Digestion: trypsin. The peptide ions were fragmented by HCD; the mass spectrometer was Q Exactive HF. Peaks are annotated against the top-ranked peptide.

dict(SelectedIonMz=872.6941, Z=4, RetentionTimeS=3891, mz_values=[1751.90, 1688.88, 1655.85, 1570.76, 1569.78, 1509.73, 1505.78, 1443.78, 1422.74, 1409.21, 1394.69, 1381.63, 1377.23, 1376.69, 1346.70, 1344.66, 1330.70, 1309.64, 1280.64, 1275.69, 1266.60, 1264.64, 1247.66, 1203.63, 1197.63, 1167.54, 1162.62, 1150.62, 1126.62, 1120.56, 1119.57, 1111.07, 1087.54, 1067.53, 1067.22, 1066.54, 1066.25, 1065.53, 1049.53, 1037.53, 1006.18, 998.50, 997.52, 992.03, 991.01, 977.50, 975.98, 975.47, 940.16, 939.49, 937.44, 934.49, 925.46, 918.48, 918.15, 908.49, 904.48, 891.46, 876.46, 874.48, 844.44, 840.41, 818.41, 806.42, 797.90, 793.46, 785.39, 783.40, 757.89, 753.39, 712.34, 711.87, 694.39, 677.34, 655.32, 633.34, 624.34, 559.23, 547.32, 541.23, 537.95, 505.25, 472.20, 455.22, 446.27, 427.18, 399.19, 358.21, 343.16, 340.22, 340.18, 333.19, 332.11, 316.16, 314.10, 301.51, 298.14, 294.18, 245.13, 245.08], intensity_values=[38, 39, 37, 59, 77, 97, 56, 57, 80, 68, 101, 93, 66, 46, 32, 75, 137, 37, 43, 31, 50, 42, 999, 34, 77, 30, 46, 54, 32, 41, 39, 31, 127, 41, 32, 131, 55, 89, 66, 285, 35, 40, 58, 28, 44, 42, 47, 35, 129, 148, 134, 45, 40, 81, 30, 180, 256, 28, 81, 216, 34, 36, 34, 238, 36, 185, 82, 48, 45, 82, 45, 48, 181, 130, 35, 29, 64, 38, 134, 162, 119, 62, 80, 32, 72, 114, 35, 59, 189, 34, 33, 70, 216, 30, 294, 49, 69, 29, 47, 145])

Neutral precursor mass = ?
3486.747 Da, which is the difference m/z − 1.00728 multiplied by 4.

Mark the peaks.
314.10 is int. DES-H2O, 316.16 is y3-NH3, 332.11 is int. DES, 333.19 is y3, 340.18 is int. PIE, 343.16 is b3, 358.21 is int. PFL, 446.27 is y4, 455.22 is int. PIED, 472.20 is b4, 505.25 is int. PFLM[+15.9949], 541.23 is b5-H2O, 547.32 is y5, 559.23 is b5, 624.34 is y11 2+, 694.39 is y6, 793.46 is y7, 876.46 is y15 2+, 891.46 is y8-NH3, 908.49 is y8, 939.49 is y24 3+, 1006.18 is y26 3+, 1037.53 is y9, 1087.54 is y28 3+, 1120.56 is y29 3+, 1150.62 is y10, 1247.66 is y11, 1330.70 is y12-CH4SO, 1376.69 is y12-H2O, 1394.69 is y12, 1443.78 is y13-CH4SO, 1569.78 is b27-NH3 2+, 1751.90 is y15

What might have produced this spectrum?
[+57.0215]-AVDESIPQPERDVDKPFLM[+15.9949]PIEDVFTITGR
How sure: fairly confident
Other contenders: none

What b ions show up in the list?
b3, b4 and b5.

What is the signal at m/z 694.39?
m/z 694.39 is labelled y6, which refers to the last 6 residues (FTITGR), charge 1+.

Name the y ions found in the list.
y3, y4, y5, y6, y7, y8, y9, y10, y11, y12, y15, y24, y26, y28 and y29.

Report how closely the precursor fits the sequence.
The calculated m/z is 872.6908, so the error is +3.8 ppm.